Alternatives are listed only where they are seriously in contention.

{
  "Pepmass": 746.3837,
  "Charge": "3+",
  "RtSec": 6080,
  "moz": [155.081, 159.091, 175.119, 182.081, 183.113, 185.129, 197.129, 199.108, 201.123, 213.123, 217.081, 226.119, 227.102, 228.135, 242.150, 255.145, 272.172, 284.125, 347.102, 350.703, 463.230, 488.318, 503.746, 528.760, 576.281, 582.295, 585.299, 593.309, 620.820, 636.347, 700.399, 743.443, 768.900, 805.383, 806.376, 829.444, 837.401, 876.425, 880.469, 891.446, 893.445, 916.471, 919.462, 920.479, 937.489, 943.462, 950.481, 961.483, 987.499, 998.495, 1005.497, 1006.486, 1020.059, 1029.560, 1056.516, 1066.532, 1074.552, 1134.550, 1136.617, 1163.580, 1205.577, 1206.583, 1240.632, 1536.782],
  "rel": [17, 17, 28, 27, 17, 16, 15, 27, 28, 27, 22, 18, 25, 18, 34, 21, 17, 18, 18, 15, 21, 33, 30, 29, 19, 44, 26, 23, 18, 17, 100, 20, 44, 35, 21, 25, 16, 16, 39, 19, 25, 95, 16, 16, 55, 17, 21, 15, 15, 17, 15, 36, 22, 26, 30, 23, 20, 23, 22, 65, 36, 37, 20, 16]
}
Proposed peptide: QVVHEPSPSLPEGPFSLNFR
P(correct): 90%
Mods: none | Precursor error: +0.7 ppm | Explained intensity: 26% | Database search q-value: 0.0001
Explained peaks:
ion	m/z
y(1)	175.119
b(2)	228.135
internal PEG	284.125
internal VHEP	463.230
b(5)-NH3	576.281
y(10)²⁺	582.295
b(5)	593.309
y(5)	636.347
y(7)	880.469
y(8)	937.489
b(9)-H2O	943.462
b(9)	961.483
y(18)²⁺	1005.497
y(9)	1066.532
b(10)	1074.552
y(10)	1163.580

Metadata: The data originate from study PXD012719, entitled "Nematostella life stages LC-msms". The sample was sourced from Nematostella vectensis. Enzyme: trypsin. Mass spectrometer Q Exactive, fragmentation HCD.